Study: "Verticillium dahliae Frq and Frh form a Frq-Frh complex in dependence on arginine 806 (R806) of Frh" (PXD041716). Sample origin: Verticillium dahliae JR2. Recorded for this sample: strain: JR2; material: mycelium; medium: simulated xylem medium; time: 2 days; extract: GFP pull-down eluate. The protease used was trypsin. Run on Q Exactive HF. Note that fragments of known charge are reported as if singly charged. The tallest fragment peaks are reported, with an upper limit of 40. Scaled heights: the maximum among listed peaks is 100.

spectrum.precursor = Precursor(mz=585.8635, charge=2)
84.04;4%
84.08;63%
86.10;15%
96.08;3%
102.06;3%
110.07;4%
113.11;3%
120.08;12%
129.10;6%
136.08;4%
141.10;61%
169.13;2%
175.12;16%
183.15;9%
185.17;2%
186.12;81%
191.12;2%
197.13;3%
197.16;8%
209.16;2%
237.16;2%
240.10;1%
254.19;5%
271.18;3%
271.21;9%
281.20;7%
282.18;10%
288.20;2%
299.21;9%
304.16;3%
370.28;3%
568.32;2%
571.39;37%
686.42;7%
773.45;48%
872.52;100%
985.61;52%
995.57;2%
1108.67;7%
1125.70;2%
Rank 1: [Carbamidomethyl]-KLVSDGLIIR, moderate, 65%; K[Carbamidomethyl]LVSDGLIIR, very weak, 25%
Protein: Ribosomal protein L19 (BJF96_g989, A0A2J8CFP4)
Location: 57-66
Protein's organism: Verticillium dahliae
Precursor neutral mass: 1169.712 Da
What each peak is for the first candidate: y1 (175.12), y2 (288.20), y5 (571.39), y6 (686.42), y7 (773.45), y8 (872.52), y9 (985.61), b1 (186.12), b2 (299.21), y2-NH3 (271.18), b2-H2O (281.20), b2-NH3 (282.18), a2 (271.21), a3 (370.28), K-NH3 immonium (84.08), L/I immonium (86.10)